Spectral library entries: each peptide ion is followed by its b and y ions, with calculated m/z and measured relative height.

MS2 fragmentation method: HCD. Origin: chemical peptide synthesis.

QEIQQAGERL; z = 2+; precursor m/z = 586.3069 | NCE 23
1) 132.102  30 y1
2) 258.108  480 b2
3) 288.203  230 y2
4) 371.193  380 b3
5) 401.214  290 y7^2
6) 417.246  40 y3
7) 457.756  210 y8^2
8) 474.267  859 y4
9) 499.251  130 b4
10) 520.760  280 b9^2
11) 545.304  999 y5
12) 627.310  80 b5
13) 673.363  989 y6
14) 698.347  70 b6
15) 801.421  869 y7
16) 914.505  749 y8
17) 1043.548  80 y9

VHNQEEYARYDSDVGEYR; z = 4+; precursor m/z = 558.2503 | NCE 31
1) 175.119  110 y1
2) 237.135  290 b2
3) 262.627  40 y4^2
4) 304.643  20 b5^2
5) 312.161  50 y5^2
6) 338.182  390 y2
7) 351.178  60 b3
8) 467.225  120 y3
9) 479.236  80 b4
10) 524.246  999 y4
11) 564.265  20 b9^2
12) 608.279  80 b5
13) 623.315  140 y5
14) 665.805  100 y11^2
15) 703.310  60 b11^2
16) 737.321  70 b6
17) 746.826  80 b12^2
18) 747.336  180 y12^2
19) 804.340  609 b13^2
20) 811.858  60 y13^2

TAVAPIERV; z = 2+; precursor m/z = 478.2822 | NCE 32
1) 118.086  60 y1
2) 173.092  609 b2
3) 272.160  330 b3
4) 274.187  50 y2
5) 307.187  420 y5^2
6) 342.706  60 y6^2
7) 343.198  50 b4
8) 403.230  50 y3
9) 516.314  80 y4
10) 613.367  999 y5
11) 684.404  739 y6
12) 783.472  430 y7
13) 854.509  30 y8

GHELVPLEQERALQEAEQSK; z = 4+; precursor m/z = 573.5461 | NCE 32
1) 147.113  90 y1
2) 195.088  140 b2
3) 234.145  170 y2
4) 317.171  270 b6^2
5) 324.130  280 b3
6) 362.203  90 y3
7) 437.214  460 b4
8) 491.246  120 y4
9) 536.283  999 b5
10) 562.283  220 y5
11) 580.307  140 y10^2
12) 585.967  130 y15^3
13) 633.336  90 b6
14) 644.836  180 b11^2
15) 680.354  60 b12^2
16) 691.326  210 y6
17) 708.857  430 y12^2
18) 736.896  60 b13^2
19) 746.420  110 b7
20) 773.379  589 y13^2
21) 800.926  10 b14^2
22) 819.384  50 y7
23) 829.921  150 y14^2
24) 878.447  100 y15^2